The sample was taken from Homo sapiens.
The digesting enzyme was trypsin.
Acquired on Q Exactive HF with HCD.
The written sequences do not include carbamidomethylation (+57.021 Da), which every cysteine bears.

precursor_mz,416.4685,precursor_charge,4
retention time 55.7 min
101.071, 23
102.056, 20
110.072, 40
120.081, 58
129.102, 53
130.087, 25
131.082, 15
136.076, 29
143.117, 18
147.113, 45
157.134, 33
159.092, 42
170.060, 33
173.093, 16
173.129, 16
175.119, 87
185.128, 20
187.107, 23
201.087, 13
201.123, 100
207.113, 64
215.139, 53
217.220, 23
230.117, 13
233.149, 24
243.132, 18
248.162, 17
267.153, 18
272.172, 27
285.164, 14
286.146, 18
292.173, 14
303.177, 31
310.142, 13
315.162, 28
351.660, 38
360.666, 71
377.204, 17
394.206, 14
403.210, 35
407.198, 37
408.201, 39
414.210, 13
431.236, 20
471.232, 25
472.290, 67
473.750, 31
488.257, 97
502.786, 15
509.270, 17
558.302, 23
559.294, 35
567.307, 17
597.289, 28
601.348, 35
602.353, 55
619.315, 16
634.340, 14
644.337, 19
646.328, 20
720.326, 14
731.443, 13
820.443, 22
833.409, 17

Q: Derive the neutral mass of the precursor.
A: 1661.845 Da = 4 × (m/z − 1.00728).

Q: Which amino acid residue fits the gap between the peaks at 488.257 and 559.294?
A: A residue mass of 71.037, that of alanine (A), matches the observed gap of 71.037.

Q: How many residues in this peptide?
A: The peptide is 15 residues long.

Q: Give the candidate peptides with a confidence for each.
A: HALHCTILASAGQQR
Confidence: very strong, 99%

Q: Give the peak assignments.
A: 101.071 imm(Q); 110.072 imm(H); 175.119 y1; 303.177 y2; 310.142 b5^2+; 351.660 b6-18^2+; 360.666 b6^2+; 408.201 b7-18^2+; 414.210 y3-17; 431.236 y3; 471.232 y4-17; 473.750 b8^2+; 488.257 y4; 509.270 b9^2+; 559.294 y5; 646.328 y6; 720.326 b6; 833.409 b7

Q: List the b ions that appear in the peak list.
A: b5, b6, b7, b8 and b9.

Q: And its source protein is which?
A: COP9 signalosome complex subunit 4 (COPS4, Q9BT78), residues 228 to 242.